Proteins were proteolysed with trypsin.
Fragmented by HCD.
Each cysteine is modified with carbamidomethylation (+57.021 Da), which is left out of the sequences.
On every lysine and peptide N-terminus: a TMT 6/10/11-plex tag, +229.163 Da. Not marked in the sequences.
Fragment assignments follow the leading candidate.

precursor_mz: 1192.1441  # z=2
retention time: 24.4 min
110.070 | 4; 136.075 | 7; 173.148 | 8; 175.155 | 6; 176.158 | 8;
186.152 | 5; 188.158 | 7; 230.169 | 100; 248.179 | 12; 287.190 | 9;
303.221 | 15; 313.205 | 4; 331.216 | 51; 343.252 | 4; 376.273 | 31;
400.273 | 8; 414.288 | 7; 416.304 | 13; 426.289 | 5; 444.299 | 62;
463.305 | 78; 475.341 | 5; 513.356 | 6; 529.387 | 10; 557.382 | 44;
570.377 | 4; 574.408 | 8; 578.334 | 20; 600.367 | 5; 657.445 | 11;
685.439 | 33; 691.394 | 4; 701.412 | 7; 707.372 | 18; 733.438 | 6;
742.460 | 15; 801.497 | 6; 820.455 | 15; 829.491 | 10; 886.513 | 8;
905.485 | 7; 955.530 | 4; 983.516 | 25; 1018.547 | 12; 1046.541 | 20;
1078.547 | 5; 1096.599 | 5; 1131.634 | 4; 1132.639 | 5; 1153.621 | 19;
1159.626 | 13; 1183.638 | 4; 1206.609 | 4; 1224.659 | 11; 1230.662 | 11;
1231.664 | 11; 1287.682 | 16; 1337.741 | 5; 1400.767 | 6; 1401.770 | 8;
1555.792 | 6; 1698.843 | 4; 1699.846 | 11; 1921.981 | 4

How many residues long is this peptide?
Its length is 18 residues.

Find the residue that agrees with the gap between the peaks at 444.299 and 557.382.
The difference is 113.083, which corresponds to leucine or isoleucine (L/I), residue mass 113.084.

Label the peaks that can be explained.
mz,ion
376.27,y(1)
463.31,y(2)
578.33,y(3)
707.37,y(4)
820.46,y(5)
983.52,y(6)
1096.60,y(7)
1153.62,y(8)
1224.66,y(9)
1337.74,y(10)
1698.84,y(14)
331.22,b(1)
444.30,b(2)
557.38,b(3)
685.44,b(4)
742.46,b(5)
829.49,b(6)
886.51,b(7)
1046.54,b(8)
1159.63,b(9)
1230.66,b(10)
1287.68,b(11)
1400.77,b(12)
1921.98,y(16)-H2O
426.29,b(2)-H2O
303.22,a(1)
416.30,a(2)
529.39,a(3)
657.45,a(4)
801.50,a(6)
1018.55,a(8)
1131.63,a(9)
1183.64,p-NH3²⁺
136.08,Imm-Y
230.17,intact tag
1132.64,a(9)+i
1231.66,b(10)+i
1401.77,b(12)+i

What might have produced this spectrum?
1) TLLQGSGCLAGIYLEDSK - very strong, 99%